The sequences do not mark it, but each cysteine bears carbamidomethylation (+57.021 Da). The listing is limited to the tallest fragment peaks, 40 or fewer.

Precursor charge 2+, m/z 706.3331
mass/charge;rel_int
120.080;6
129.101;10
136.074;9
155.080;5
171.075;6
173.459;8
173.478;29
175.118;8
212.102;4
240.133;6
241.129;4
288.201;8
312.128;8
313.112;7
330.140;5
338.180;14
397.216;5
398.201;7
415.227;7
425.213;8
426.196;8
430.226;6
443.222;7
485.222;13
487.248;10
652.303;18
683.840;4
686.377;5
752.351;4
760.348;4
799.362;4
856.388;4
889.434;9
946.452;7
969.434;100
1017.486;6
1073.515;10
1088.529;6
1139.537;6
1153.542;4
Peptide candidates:
1. GNTGLP(ox)GFP(ox)GSYGR (75%)
Observed mass: 1410.652 Da
Peak assignments:
- 120.08: Imm-F
- 136.07: Imm-Y
- 171.08: internal P(ox)G
- 175.12: y1
- 312.13: b4-H2O
- 313.11: b4-NH3
- 330.14: b4
- 415.23: a5
- 425.21: b5-H2O
- 426.20: b5-NH3
- 443.22: b5
- 485.22: y9 2+
- 652.30: y6
- 760.35: b8
- 799.36: y7
- 856.39: y8
- 969.43: y9
- 1139.54: y11

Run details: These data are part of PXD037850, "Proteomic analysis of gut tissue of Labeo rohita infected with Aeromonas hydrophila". Organism: Labeo rohita. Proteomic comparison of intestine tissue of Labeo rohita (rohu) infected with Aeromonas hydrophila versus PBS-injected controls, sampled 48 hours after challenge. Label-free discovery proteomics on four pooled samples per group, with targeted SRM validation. The sample: material: intestine tissue; treatment: vehicle (PBS injection); time: 48 hours post infection. Protein cleavage by trypsin. The measurements used Orbitrap Fusion as the mass spectrometer and HCD for fragmentation.